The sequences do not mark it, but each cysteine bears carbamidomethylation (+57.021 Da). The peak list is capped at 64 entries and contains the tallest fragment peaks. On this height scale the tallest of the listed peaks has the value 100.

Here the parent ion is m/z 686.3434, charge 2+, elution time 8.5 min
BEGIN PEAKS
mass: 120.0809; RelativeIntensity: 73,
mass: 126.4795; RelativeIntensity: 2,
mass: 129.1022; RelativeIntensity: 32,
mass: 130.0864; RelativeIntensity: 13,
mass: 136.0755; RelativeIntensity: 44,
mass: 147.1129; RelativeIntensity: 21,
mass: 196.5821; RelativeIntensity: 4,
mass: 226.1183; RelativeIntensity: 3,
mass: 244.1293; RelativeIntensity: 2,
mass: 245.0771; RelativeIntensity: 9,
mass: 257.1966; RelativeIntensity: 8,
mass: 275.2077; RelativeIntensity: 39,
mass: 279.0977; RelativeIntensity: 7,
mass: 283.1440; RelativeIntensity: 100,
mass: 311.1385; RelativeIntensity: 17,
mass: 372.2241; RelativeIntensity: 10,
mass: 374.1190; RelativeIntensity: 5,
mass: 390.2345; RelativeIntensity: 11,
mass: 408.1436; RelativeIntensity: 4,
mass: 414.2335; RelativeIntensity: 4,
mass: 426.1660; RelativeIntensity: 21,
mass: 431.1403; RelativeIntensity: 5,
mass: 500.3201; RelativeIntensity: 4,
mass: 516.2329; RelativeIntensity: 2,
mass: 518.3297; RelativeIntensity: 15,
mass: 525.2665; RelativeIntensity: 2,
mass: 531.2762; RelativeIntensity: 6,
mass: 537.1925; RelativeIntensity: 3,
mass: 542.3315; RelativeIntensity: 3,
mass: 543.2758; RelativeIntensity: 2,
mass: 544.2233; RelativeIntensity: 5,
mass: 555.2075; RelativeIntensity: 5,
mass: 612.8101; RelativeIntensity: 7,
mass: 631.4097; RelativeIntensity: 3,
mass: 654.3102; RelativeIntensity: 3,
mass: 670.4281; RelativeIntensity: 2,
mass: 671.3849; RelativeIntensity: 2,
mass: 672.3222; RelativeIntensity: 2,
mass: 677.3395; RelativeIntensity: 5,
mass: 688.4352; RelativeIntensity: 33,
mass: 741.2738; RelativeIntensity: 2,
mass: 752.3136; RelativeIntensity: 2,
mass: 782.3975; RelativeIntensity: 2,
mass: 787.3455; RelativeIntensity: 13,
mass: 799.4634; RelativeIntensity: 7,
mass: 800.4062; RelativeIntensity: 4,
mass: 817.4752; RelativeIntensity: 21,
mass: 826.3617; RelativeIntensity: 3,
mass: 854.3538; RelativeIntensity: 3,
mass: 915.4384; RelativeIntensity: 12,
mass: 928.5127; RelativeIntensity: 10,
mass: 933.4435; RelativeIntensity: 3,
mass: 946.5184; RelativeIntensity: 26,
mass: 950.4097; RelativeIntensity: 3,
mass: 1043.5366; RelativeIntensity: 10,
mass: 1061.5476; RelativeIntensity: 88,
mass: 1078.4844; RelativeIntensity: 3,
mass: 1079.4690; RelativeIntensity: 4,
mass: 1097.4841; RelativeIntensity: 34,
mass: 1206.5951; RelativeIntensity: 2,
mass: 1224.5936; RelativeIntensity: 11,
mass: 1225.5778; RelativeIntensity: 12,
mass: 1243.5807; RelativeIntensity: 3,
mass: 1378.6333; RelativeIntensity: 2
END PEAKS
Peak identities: {"y(1)": 147.1129, "y(2)": 275.2077, "y(3)": 390.2345, "y(4)": 518.3297, "y(5)": 631.4097, "y(6)": 688.4352, "y(7)": 817.4752, "y(8)": 946.5184, "y(9)": 1061.5476, "y(9)++": 531.2762, "y(10)++": 612.8101, "b(2)": 311.1385, "b(3)": 426.1660, "b(4)": 555.2075, "b(6)": 741.2738, "b(7)": 854.3538, "b(9)": 1097.4841, "b(10)": 1225.5778, "y(1)-H2O": 129.1022, "y(1)-NH3": 130.0864, "y(2)-H2O": 257.1966, "y(3)-H2O": 372.2241, "y(4)-H2O": 500.3201, "y(6)-H2O": 670.4281, "y(7)-H2O": 799.4634, "y(8)-H2O": 928.5127, "y(9)-H2O": 1043.5366, "y(10)-H2O": 1206.5951, "b(4)-H2O": 537.1925, "b(9)-H2O": 1079.4690, "a(2)": 283.1440, "a(7)": 826.3617, "prec-H2O++": 677.3395, "int. KD": 244.1293, "int. DE": 245.0771, "int. YD": 279.0977, "int. DEE": 374.1190, "int. GIKD": 414.2335, "int. DEEG": 431.1403, "imm F": 120.0809, "imm Y": 136.0755}
Peptide call: FYDEEGIKDKK
Certainty: firm, 99%
Modifications: none; Elemental formula: C62H94N14O21; Theoretical neutral mass: 1370.6718 Da; Matched intensity: 89%; Backbone bonds with an ion: 10 of 10; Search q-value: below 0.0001; Source protein: nicotinate phosphoribosyltransferase (SMACR_01330, A0A8S8ZW58); Residues: 353-363; Species: Sordaria macrospora; Measured neutral mass: 1370.672 Da; Residues whose order the peaks leave open: none

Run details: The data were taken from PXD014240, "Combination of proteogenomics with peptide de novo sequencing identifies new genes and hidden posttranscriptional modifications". Sample organism: Sordaria macrospora. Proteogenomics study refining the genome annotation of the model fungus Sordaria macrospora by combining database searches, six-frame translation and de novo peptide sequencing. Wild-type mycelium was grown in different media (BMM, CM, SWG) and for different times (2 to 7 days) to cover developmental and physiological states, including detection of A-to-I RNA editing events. Sample conditions: strain: R19027 (wild type); genotype: wild type; genome: PRJNA391581; material: mycelium; time: 7 days; medium: BMM liquid medium; method: trypsin digestion, pH 8. Proteins were proteolysed with trypsin.